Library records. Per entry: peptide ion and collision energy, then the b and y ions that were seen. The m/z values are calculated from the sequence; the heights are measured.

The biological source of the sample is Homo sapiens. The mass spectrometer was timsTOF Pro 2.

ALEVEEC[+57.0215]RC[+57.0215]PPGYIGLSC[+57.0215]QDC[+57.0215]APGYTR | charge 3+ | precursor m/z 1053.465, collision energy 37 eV
-----
799.36 | 100 y14++
413.24 | 73 b4+
699.81 | 71 b12++
1006.45 | 65 y18++
1046.47 | 60 b18++
593.30 | 57 y5+
1086.47 | 56 y19++
1314.52 | 55 y11+
742.82 | 49 y13++
534.23 | 47 y9++
1244.53 | 46 y21++
1283.55 | 46 b22++
837.88 | 45 b14++
496.25 | 44 y4+
922.94 | 41 b16++
1227.49 | 41 y10+
781.34 | 37 b13++
1427.60 | 37 y12+
714.31 | 36 y12++
1244.54 | 35 b10+
622.77 | 34 b10++
866.40 | 34 b15++
1110.50 | 34 b19++
1147.49 | 34 b9+
439.23 | 32 y3+
1373.58 | 32 y23++
880.89 | 30 y15++
966.45 | 29 b17++
1168.01 | 29 b20++
542.28 | 25 b5+
1164.52 | 25 y20++
574.25 | 24 b9++
824.37 | 24 y7+
671.30 | 23 b11++
671.32 | 23 b6+
1067.46 | 23 y9+
1248.03 | 23 b21++
276.17 | 22 y2+
987.46 | 22 b8+
1423.11 | 22 y24++
1484.63 | 22 y13+
1674.76 | 22 b14+
657.76 | 21 y11++
1492.64 | 20 b26++
1561.68 | 20 b13+
664.34 | 12 y6+
939.40 | 11 y8+
1309.06 | 11 y22++
1398.61 | 11 b12+
1442.11 | 11 b25++
614.25 | 10 y10++
1487.63 | 10 y25++
-----

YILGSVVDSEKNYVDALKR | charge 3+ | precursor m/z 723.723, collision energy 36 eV
-----
947.01 | 100 y17++
277.15 | 82 b2+
890.47 | 62 y16++
701.43 | 47 y6+
732.43 | 45 b7+
618.34 | 40 y10++
487.34 | 39 y4+
768.90 | 39 y13++
602.36 | 35 y5+
1437.73 | 35 y12+
978.54 | 35 y8+
553.82 | 32 y9++
416.30 | 32 y3+
818.44 | 28 y14++
847.46 | 24 b8+
447.26 | 24 b4+
719.37 | 23 y12++
1003.55 | 17 y18++
390.24 | 16 b3+
861.95 | 15 y15++
1536.80 | 15 y13+
303.21 | 15 y2+
351.22 | 14 y6++
1235.67 | 14 y10+
661.86 | 12 y11++
1191.63 | 7 b11+
1322.71 | 7 y11+
534.29 | 6 b5+
864.49 | 6 y7+
1305.67 | 6 b12+
1106.63 | 6 y9+
1468.73 | 6 b13+
-----

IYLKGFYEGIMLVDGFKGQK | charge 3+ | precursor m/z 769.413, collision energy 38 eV
-----
664.38 | 100 y6+
991.56 | 88 y9+
439.74 | 80 y8++
332.19 | 62 y3+
277.15 | 60 b2+
561.80 | 60 y10++
959.00 | 58 y17++
878.47 | 52 y8+
536.28 | 50 b9++
1014.53 | 49 b8+
1071.55 | 48 b9+
779.40 | 45 y7+
496.28 | 41 y9++
592.82 | 34 b10++
607.36 | 33 y5+
885.49 | 33 b7+
821.93 | 31 b14++
1315.68 | 30 b11+
1428.76 | 29 b12+
618.34 | 27 y11++
1122.60 | 27 y10+
460.29 | 15 y4+
1184.64 | 15 b10+
332.69 | 13 y6++
866.44 | 13 y15++
1015.54 | 12 y18++
1421.75 | 12 y13+
-----

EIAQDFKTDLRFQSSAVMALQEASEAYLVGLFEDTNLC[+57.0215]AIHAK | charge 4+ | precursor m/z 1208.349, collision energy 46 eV
-----
1126.06 | 100 y20++
355.21 | 81 y3+
794.89 | 64 y14++
709.84 | 52 y12++
1418.67 | 48 y12+
557.26 | 46 b5+
1082.54 | 46 y19++
514.27 | 45 y9++
1572.27 | 43 b28++
699.36 | 36 y6+
1271.60 | 30 y11+
1621.81 | 27 b29++
933.47 | 25 b8+
1650.32 | 25 b30++
1255.12 | 13 b22++
468.29 | 12 y4+
844.43 | 12 y15++
539.33 | 11 y5+
926.49 | 11 y8+
1070.03 | 11 b19++
1290.13 | 11 y23++
1588.78 | 11 y14+
-----

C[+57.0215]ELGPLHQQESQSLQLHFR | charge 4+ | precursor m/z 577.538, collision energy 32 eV
-----
286.67 | 100 y4++
459.25 | 96 y3+
460.19 | 73 b4+
813.47 | 56 y6+
572.33 | 51 y4+
700.39 | 50 y5+
935.44 | 46 b8+
900.51 | 44 y7+
290.08 | 38 b2+
450.76 | 36 y7++
1244.64 | 34 y10+
230.13 | 31 y3++
404.19 | 28 b7++
807.38 | 27 b7+
1028.56 | 20 y8+
403.16 | 10 b3+
670.32 | 10 b6+
-----

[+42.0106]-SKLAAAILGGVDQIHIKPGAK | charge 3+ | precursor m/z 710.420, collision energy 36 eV
-----
716.92 | 100 y14++
613.40 | 94 y6+
808.98 | 92 y16++
631.86 | 81 y12++
500.32 | 79 y5+
660.38 | 75 y13++
1319.74 | 68 y13+
372.22 | 67 y4+
584.34 | 67 b6+
991.60 | 61 y9+
773.46 | 58 y15++
863.55 | 57 y8+
936.56 | 47 y19++
1106.63 | 44 y10+
603.35 | 39 y11++
750.46 | 33 y7+
496.31 | 32 y9++
375.73 | 31 y7++
697.42 | 31 b7+
880.01 | 31 y18++
258.14 | 15 b2+
553.82 | 15 y10++
1432.83 | 15 y14+
844.50 | 14 y17++
-----

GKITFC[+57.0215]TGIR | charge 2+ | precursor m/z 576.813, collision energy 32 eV
-----
753.37 | 100 y6+
606.30 | 94 y5+
967.50 | 83 y8+
854.42 | 79 y7+
299.21 | 64 b3+
865.42 | 45 b8+
345.22 | 26 y3+
-----

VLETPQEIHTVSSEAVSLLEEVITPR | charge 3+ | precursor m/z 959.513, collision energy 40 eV
-----
486.30 | 100 y4+
272.17 | 59 y2+
373.22 | 56 y3+
1017.54 | 50 b19++
843.46 | 43 y7+
961.00 | 42 b18++
1196.12 | 41 b22++
585.37 | 40 y5+
860.94 | 37 b16++
1217.64 | 37 y22++
714.41 | 35 y6+
811.41 | 35 b15++
904.46 | 35 b17++
443.25 | 34 b4+
1247.66 | 34 b11+
1146.58 | 32 b21++
1156.66 | 30 y10+
1047.55 | 28 b9+
342.20 | 26 b3+
1303.18 | 23 b24++
1326.76 | 22 y12+
667.85 | 20 b12++
1542.84 | 19 y14+
213.16 | 17 b2+
668.36 | 17 b6+
1252.66 | 17 b23++
1332.69 | 17 y24++
1255.73 | 16 y11+
1389.23 | 16 y25++
1455.81 | 16 y13+
956.54 | 15 y8+
775.89 | 7 b14++
797.40 | 7 b7+
1082.06 | 7 b20++
1268.17 | 7 y23++
1334.70 | 7 b12+
1069.63 | 6 y9+
-----

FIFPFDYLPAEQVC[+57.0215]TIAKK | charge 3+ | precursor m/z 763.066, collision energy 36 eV
-----
261.16 | 100 b2+
408.23 | 79 b3+
1014.02 | 79 y17++
940.48 | 63 y16++
1244.67 | 60 y11+
346.24 | 53 y3+
622.84 | 36 y11++
538.79 | 34 y9++
1520.81 | 33 y13+
891.96 | 26 y15++
1211.61 | 25 b10+
760.91 | 22 y13++
947.53 | 22 y8+
720.41 | 13 y6+
1076.58 | 13 y9+
819.48 | 12 y7+
459.33 | 11 y4+
560.38 | 11 y5+
-----

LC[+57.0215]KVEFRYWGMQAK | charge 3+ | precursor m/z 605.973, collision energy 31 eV
-----
851.91 | 100 y13++
402.22 | 76 b3+
593.79 | 67 y9++
720.35 | 58 y6+
1039.51 | 47 y8+
777.40 | 38 b6+
520.26 | 31 y8++
1186.58 | 14 y9+
389.20 | 13 b6++
-----

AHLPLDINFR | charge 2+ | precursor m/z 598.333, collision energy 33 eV
-----
874.48 | 100 y7+
209.10 | 78 b2+
987.56 | 72 y8+
322.19 | 61 y2+
549.31 | 50 y4+
664.34 | 27 y5+
419.24 | 12 b4+
-----